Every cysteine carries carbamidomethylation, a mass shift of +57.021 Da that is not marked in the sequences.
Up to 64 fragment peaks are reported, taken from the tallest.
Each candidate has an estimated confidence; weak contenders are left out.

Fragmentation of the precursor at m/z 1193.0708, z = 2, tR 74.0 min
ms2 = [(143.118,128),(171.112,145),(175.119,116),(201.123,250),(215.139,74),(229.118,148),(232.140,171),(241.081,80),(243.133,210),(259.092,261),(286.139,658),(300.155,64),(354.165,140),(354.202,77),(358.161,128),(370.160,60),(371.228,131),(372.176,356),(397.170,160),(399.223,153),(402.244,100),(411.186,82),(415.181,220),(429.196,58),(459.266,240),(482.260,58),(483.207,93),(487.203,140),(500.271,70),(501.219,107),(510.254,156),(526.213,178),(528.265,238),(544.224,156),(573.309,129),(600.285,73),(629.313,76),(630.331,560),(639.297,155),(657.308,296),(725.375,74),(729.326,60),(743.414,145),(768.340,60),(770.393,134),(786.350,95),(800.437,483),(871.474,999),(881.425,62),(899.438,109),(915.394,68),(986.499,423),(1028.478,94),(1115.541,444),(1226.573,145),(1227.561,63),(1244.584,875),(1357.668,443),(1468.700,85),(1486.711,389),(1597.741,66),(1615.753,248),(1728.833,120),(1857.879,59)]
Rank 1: GLDIEELEEIEEDAGLGNGGLGR 50%; else GLDLEELEEIEEDAGLGNGGLGR 50%
Precursor neutral mass: 2384.127 Da
Fragment ions, assuming the first: 143.118: a2, 171.112: b2, 175.119: y1, 201.123: int. LD-CO, 215.139: int. IE-CO, 229.118: int. LD, 232.140: y2, 241.081: int. EE-H2O, 243.133: int. IE, 259.092: int. EE, 286.139: b3, 354.165: int. IEE-H2O, 358.161: int. DIE, 371.228: a4, 372.176: int. IEE, 399.223: b4, 402.244: y4, 459.266: y5, 487.203: int. DIEE, 500.271: a5, 501.219: int. EELE, 510.254: b5-H2O, 528.265: b5, 573.309: y6, 629.313: a6, 630.331: y7, 639.297: b6-H2O, 657.308: b6, 743.414: y8, 770.393: b7, 800.437: y9, 871.474: y10, 881.425: b8-H2O, 899.438: b8, 986.499: y11, 1028.478: b9, 1115.541: y12, 1226.573: y13-H2O, 1227.561: y13-NH3, 1244.584: y13, 1357.668: y14, 1468.700: y15-H2O, 1486.711: y15, 1597.741: y16-H2O, 1615.753: y16, 1728.833: y17, 1857.879: y18

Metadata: The sample analysed here came from Homo sapiens. Experimental condition: clinical group: histologically normal; time: adult; material: liver; extract: basic reversed-phase peptide fractionation; method: basic reversed-phase fractionation, LTQ Orbitrap Velos; fraction: 12. Fragmentation by HCD.